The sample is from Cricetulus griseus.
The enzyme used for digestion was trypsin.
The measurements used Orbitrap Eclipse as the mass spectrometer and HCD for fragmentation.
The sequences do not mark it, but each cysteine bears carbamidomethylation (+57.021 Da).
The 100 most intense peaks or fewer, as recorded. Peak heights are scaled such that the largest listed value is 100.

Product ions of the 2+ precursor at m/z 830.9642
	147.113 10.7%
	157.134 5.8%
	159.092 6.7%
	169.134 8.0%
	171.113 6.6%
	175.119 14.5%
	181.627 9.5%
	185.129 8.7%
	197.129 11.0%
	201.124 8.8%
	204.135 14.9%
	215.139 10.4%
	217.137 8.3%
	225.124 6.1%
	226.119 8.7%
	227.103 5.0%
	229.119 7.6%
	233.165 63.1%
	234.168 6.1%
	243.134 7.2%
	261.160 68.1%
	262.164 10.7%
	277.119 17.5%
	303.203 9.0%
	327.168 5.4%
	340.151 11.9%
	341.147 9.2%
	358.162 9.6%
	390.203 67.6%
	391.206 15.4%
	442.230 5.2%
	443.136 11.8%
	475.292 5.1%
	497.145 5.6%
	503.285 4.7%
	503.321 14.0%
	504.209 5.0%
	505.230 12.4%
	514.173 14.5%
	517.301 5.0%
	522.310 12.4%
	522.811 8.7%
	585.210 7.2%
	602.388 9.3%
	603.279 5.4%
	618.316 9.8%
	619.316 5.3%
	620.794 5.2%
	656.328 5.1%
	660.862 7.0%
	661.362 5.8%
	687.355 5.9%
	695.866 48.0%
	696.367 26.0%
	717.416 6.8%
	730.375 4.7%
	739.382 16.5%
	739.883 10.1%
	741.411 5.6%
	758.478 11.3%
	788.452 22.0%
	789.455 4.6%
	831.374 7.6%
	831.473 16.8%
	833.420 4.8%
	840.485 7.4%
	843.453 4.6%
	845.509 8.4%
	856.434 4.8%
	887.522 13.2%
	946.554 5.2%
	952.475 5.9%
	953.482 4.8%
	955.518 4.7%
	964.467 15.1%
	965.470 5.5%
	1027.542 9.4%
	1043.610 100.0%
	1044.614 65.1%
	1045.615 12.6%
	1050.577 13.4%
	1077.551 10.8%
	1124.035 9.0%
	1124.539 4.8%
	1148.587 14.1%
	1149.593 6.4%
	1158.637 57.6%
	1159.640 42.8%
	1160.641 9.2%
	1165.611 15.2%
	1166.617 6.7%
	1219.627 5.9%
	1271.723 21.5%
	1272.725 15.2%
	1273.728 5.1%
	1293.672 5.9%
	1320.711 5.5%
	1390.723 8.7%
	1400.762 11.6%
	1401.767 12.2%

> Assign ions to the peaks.
147.113	y1
204.135	y2
303.203	y3
503.321	y5
602.388	y6
758.478	y8
845.509	y9
946.554	y10
1043.610	y11
522.310	y11(2+)
1158.637	y12
1271.723	y13
1400.762	y14
261.160	b2
390.203	b3
503.285	b4
618.316	b5
233.165	a2
475.292	a4
201.124	internal SL
215.139	internal EI-CO
225.124	internal EI-H2O
229.119	internal ID
243.134	internal EI
277.119	internal FE
340.151	internal EID-H2O
358.162	internal EID
442.230	internal PTSGV
505.230	internal FEID
234.168	a2 isotope
262.164	b2 isotope
391.206	b3 isotope
522.811	y11(2+) isotope
619.316	b5 isotope
1044.614	y11 isotope
1045.615	y11 2nd isotope
1159.640	y12 isotope
1160.641	y12 2nd isotope
1272.725	y13 isotope
1273.728	y13 2nd isotope
1401.767	y14 isotope

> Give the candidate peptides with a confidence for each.
#1 LFEIDPTSGVVSLVGK, probability 0.99
Another precursor seems to contribute: ALSPQDYVATVADALK, charge 2, m/z 831.44; its peaks: b2 185.129, y5 517.301, y7 717.416, y8 788.452, y9 887.522, y10 1050.577, y11 1165.611, y12 1293.672, y13 1390.723